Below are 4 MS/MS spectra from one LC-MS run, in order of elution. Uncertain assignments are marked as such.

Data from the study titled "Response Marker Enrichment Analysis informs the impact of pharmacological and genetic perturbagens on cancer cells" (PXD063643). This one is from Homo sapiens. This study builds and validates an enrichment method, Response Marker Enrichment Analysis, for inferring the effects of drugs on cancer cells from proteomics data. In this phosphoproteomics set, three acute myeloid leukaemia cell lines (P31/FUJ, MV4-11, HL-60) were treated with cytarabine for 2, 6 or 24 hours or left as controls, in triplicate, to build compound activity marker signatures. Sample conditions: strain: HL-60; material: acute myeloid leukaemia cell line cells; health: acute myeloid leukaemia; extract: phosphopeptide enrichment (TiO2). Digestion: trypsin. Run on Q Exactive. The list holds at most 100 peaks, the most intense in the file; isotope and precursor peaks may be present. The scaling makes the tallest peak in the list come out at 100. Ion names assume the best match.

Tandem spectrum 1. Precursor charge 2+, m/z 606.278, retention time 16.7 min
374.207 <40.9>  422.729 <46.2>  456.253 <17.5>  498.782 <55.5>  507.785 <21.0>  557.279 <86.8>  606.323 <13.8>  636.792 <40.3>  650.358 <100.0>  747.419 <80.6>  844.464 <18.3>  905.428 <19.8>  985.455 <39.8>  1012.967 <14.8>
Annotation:
374.207 → y7^2
422.729 → y8^2
456.253 → y4
557.279 → precursor-98^2
650.358 → y6
747.419 → y7
844.464 → y8
Best match: EGT[Phospho]PPPPPPSR [high, 90%]
Modified residues: phosphorylation on T3; Chemical formula: C50H79N14O19P; Calculated monoisotopic mass: 1210.5384 Da; Backbone bonds with an ion: 4 of 10; Protein: Nuclear receptor corepressor 2 (NCOR2, Q9Y618)

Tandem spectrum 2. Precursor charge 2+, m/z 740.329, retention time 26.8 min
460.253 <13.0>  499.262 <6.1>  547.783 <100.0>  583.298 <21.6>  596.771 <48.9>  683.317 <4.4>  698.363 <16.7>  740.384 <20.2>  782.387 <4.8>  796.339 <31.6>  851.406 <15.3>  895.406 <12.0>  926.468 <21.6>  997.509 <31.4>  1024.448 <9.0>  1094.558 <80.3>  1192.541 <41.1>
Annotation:
460.253 → y4-98
499.262 → y9-98^2
547.783 → y10-98^2
583.298 → y11-98^2
596.771 → y10^2
698.363 → y6-98
796.339 → y6
895.406 → y7
926.468 → y8-98
997.509 → y9-98
1024.448 → y8
1094.558 → y10-98
1192.541 → y10
Best match: SEAPAEVTHFS[Phospho]PK [high, 90%] or SEAPAEVT[Phospho]HFSPK [very low, 5%]
Same sequence; the site is what is uncertain.
Modified residues: phosphorylation on S11; Chemical formula: C62H95N16O24P; Calculated monoisotopic mass: 1478.6443 Da; Backbone bonds with an ion: 4 of 12; Protein: Tetratricopeptide repeat protein 33 (TTC33, Q6PID6)

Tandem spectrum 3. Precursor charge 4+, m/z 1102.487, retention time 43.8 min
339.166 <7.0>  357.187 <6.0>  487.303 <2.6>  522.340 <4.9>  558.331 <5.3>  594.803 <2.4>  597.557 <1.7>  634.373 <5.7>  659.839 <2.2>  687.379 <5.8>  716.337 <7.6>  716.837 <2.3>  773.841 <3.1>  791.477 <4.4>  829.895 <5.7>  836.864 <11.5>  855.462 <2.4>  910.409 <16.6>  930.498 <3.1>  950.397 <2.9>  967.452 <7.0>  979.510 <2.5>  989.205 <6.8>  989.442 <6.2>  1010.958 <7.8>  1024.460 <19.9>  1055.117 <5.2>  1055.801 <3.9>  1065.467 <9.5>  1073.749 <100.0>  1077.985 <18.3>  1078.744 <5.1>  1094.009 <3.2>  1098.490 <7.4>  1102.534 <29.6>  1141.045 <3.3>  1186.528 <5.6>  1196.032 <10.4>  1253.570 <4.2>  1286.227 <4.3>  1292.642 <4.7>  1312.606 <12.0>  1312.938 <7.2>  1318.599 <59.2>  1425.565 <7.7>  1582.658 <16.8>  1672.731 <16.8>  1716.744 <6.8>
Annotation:
339.166 → b3-18
487.303 → y4
522.340 → internal-PPAKK
558.331 → y5
594.803 → y10^2
687.379 → y6
716.337 → y12^2
716.837 → y12^2 iso1
773.841 → y13^2
836.864 → y15-98^2
910.409 → y16-98^2
930.498 → y8
950.397 → y16-18^2
1024.460 → y18-98^2
1077.985 → precursor-98^4
1196.032 → y21-98^2
1253.570 → y22-98^2
1286.227 → y34^3
1318.599 → y35^3
1672.731 → y15-98
Best match: QVEPPAKKPATPAEDDEDDDIDLFGS[Phospho]DNEEEDKEAAQLR [high, 90%]
Modified residues: phosphorylation on S26; Chemical formula: C181H281N48O78P; Calculated monoisotopic mass: 4405.9235 Da; Backbone bonds with an ion: 9 of 38; Protein: Elongation factor 1-delta (EEF1D, P29692)

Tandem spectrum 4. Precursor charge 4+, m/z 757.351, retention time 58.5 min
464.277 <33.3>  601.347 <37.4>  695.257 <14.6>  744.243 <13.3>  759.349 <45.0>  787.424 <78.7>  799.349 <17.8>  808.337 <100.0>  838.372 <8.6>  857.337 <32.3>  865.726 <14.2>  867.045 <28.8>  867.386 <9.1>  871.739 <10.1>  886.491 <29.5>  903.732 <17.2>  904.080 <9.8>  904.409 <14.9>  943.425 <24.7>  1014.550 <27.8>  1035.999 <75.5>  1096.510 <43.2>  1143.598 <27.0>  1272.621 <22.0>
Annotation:
601.347 → y5
787.424 → y6
886.491 → y7
1014.550 → y8
1035.999 → y17^2
1143.598 → y9
1272.621 → y10
Best match: SLVESVSSS[Phospho]PNKESNEEEQVWHFLGK [very low, 35%] or SLVES[Phospho]VSSSPNKESNEEEQVWHFLGK [very low, 20%] or SLVESVS[Phospho]SSPNKESNEEEQVWHFLGK [very low, 15%] or S[Phospho]LVESVSSSPNKESNEEEQVWHFLGK [very low, 15%]
Same sequence; the site is what is uncertain.